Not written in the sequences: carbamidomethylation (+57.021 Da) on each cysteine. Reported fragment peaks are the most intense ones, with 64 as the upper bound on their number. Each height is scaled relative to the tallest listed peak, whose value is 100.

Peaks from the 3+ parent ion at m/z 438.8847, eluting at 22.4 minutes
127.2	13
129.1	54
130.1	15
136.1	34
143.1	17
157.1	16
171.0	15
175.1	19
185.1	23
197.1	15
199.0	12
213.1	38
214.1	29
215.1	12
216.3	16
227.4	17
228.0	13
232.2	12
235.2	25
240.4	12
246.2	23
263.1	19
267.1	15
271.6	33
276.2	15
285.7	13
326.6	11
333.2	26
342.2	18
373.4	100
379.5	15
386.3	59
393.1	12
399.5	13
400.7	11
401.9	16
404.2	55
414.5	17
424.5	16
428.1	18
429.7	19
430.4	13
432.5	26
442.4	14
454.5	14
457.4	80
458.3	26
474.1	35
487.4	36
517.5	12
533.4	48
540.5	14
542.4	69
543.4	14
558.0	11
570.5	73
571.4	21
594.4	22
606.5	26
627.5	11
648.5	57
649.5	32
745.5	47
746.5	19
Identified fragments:
246.2,y2
333.2,y3
404.2,y4
533.4,y5
648.5,y6
745.5,y7
373.4,y7 2+
136.1,b3 2+
386.3,b4
457.4,b5
570.5,b6
285.7,b6 2+
458.3,b5 isotope
571.4,b6 isotope
649.5,y6 isotope
746.5,y7 isotope
Proposed peptides:
* GRGDALPDEASRA - 99%
Monoisotopic mass: 1313.6324 Da
Bonds covered: 9 of 12
Protein match: Putative transcriptional regulator, Fur family zinc uptake regulator ZUR (TK0001_5128, A0A2N9AWN1)
Residues: 185-197
Organism: Methylorubrum extorquens
Neutral mass: 1313.632 Da

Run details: Source species: Methylorubrum extorquens PA1. Conditions of this sample: strain: PA1; material: bacterial cells. The digestion used trypsin. Acquired on Orbitrap Fusion with HCD. Fragment m/z values are accurate only to about 0.5.